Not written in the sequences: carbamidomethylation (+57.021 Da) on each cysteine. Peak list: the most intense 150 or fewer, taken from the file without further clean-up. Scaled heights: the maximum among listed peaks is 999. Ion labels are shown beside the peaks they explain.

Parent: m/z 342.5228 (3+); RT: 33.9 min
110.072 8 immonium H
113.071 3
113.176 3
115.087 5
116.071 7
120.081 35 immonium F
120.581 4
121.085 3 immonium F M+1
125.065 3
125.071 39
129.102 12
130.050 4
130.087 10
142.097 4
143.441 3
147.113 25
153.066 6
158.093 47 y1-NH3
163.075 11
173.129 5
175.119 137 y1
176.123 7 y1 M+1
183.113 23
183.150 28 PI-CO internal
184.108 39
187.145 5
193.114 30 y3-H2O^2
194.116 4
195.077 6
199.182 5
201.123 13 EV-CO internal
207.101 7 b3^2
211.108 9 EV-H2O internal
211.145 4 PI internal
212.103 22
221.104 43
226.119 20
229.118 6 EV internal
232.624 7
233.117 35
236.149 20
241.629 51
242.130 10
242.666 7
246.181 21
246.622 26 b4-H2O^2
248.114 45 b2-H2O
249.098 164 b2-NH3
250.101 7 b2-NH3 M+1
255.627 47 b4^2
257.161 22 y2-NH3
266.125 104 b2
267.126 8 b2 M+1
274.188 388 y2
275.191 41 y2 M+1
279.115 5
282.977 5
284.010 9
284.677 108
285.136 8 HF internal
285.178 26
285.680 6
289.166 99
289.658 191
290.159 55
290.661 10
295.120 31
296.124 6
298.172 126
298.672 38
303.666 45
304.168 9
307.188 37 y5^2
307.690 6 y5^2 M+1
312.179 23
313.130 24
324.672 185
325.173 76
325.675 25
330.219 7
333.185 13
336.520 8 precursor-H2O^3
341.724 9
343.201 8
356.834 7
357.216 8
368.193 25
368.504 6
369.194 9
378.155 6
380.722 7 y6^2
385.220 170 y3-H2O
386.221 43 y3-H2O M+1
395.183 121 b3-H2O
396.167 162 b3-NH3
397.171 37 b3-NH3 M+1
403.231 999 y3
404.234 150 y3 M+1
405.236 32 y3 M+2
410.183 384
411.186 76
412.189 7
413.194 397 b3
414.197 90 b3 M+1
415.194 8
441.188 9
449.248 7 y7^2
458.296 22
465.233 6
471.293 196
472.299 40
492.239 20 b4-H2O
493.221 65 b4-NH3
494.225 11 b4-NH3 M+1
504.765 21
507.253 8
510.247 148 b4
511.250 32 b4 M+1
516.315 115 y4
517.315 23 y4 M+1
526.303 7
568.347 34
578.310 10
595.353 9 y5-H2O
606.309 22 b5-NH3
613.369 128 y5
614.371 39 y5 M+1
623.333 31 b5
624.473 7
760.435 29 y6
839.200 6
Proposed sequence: QHFPIEVR
Certainty: almost certain
Formula: C47H72N14O12
Share of listed intensity explained: 62%
Residues the ladder does not order: none

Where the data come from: Organism: Homo sapiens. Fragmentation method: HCD.